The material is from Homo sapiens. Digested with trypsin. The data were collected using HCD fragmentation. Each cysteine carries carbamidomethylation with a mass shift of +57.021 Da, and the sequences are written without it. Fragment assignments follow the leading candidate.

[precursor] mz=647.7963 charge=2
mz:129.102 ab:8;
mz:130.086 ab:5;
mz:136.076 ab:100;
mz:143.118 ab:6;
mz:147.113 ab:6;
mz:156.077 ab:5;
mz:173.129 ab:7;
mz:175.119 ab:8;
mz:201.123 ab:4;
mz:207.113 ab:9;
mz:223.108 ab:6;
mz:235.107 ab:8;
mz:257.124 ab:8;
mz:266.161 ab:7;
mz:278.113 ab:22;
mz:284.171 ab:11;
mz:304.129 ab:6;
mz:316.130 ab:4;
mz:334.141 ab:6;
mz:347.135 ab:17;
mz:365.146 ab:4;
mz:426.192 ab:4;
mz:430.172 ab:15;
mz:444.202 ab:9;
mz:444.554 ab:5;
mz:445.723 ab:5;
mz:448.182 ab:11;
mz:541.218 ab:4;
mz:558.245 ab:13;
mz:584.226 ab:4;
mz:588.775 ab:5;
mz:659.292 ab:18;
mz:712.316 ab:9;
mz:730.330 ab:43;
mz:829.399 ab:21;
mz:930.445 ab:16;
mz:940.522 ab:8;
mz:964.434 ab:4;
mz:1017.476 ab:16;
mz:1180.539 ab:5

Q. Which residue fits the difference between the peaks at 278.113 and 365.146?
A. gap=87.033; residue=serine (S); residue mass=87.032

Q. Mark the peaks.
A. [(129.102, "y1-H2O"), (130.086, "y1-NH3"), (136.076, "imm. Y"), (147.113, "y1"), (173.129, "int TV-CO"), (201.123, "int TV"), (266.161, "y2-H2O"), (278.113, "b2"), (284.171, "y2"), (347.135, "b3-H2O"), (365.146, "b3"), (426.192, "y3-H2O"), (444.202, "y3"), (448.182, "b4-H2O"), (541.218, "y4-NH3"), (558.245, "y4"), (659.292, "y5"), (712.316, "y6-H2O"), (730.330, "y6"), (829.399, "y7"), (930.445, "y8"), (1017.476, "y9"), (1180.539, "y10")]

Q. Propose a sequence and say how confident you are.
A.
1) (+43.01)-AYSTVATNCHK [99%]